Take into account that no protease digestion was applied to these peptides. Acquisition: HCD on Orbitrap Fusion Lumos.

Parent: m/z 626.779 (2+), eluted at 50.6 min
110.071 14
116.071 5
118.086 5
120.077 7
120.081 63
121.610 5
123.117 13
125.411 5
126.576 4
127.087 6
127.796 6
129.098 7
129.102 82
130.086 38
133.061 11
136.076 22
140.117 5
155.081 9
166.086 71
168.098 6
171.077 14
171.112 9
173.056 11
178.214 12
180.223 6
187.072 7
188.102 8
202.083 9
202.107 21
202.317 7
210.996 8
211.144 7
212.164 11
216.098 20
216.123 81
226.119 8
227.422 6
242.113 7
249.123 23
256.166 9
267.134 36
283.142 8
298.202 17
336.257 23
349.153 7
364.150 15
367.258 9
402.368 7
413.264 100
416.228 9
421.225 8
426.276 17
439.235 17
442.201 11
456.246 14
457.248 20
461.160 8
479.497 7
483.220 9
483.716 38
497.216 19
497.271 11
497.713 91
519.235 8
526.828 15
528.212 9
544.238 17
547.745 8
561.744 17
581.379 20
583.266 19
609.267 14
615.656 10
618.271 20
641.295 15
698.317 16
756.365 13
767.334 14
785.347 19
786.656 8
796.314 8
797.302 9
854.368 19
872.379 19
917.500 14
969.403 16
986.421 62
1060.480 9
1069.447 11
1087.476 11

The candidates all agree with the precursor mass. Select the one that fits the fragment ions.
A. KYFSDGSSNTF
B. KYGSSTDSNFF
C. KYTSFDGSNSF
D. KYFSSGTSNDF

A

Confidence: 0.99
Explained peaks:
120.081: imm. F
136.076: imm. Y
166.086: y1
249.123: y2-H2O
267.134: y2
364.150: y3-NH3
421.225: b3-H2O
439.235: b3
544.238: b10++
618.271: precursor-NH3++
641.295: b5
698.317: b6
767.334: b7-H2O
785.347: b7
796.314: y8-H2O
797.302: y8-NH3
854.368: b8-H2O
872.379: b8
969.403: b9-NH3
986.421: b9
1087.476: b10